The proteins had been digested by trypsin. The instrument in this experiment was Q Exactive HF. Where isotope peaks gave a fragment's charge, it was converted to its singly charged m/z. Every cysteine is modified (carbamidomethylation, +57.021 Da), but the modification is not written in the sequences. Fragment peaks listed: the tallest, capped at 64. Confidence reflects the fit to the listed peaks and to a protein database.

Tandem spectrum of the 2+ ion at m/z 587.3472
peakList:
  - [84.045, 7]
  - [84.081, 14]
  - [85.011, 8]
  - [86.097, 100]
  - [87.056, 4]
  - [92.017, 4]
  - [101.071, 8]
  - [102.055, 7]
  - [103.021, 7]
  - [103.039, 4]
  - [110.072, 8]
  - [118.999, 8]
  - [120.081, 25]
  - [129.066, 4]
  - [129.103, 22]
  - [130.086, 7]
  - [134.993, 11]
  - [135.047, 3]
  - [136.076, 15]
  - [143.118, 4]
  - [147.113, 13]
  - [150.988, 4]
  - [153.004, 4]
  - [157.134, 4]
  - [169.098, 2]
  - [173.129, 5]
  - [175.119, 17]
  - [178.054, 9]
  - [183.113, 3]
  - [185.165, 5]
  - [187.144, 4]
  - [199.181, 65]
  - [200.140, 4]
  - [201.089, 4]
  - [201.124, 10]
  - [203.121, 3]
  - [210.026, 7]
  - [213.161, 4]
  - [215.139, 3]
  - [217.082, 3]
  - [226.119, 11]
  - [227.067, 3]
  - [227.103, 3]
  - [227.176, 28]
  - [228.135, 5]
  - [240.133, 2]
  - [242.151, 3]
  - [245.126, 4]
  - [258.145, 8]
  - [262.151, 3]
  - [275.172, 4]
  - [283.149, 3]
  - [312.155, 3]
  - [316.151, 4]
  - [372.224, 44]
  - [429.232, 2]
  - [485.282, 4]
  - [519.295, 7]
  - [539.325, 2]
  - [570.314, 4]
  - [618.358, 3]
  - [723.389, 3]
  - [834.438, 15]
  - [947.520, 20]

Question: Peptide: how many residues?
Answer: 10 amino acid residues.

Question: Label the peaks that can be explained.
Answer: 147.113 is y1, 275.172 is y2, 372.224 is y3, 519.295 is y4, 618.358 is y5, 834.438 is y7, 947.520 is y8, 227.176 is b2, 129.103 is y1-18, 130.086 is y1-17, 258.145 is y2-17, 199.181 is a2, 173.129 is internal-LS-28, 183.113 is internal-LS-18, 201.124 is internal-LS, 217.082 is internal-SE, 226.119 is internal-PQ, 316.151 is internal-SEV, 429.232 is internal-LSEV, 84.045 is imm(E-18), 84.081 is imm(K-17), 86.097 is imm(L/I), 101.071 is imm(Q), 102.055 is imm(E), 120.081 is imm(F)

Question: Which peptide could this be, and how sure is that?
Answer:
1. IILSEVFPQK (very strong, 99%)

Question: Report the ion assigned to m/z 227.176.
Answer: Ion: b2. m/z: 227.176. Corresponds to the first 2 residues (II), charge 1+.

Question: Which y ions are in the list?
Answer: y1, y2, y3, y4, y5, y7 and y8.

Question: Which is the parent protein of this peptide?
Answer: 2-(3-amino-3-carboxypropyl)histidine synthase subunit 1 (DPH1, P40487, Saccharomyces cerevisiae), residues 344 to 353.

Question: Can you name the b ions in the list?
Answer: b2.